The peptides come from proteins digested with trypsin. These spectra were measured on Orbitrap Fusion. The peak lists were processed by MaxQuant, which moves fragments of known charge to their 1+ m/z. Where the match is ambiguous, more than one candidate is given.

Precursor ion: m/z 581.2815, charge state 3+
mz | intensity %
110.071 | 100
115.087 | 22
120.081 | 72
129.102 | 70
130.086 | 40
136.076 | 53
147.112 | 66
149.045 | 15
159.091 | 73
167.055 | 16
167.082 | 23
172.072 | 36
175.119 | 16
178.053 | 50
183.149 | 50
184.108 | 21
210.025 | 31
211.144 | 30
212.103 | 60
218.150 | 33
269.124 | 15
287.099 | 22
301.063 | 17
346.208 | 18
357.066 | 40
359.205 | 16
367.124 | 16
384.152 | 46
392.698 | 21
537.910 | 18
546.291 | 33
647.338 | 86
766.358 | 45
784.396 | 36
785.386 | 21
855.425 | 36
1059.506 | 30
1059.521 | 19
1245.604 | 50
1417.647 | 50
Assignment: LPNGDWGFAHTAEQAK (near certain)
PTMs: none; Elemental formula: C78H112N22O24; Observed mass: 1740.823 Da; Stretches of unproven order: L1-P2, G4-D5, G7-F8, A12-E13
Interpreted peaks: H immonium (110.071); F immonium (120.081); y1-H2O (129.102); y1-NH3 (130.086); y1 (147.112); W immonium (159.091); internal NG (172.072); a2 (183.149); internal PN-CO (184.108); b2 (211.144); internal PN (212.103); y2 (218.150); internal PNG (269.124); internal NGD (287.099); y3 (346.208); internal PNGD (384.152); y7^2 (392.698); y5 (546.291); y6 (647.338); y14^2 (766.358); y7 (784.396); y8 (855.425); y10 (1059.521); y11 (1245.604); y13 (1417.647)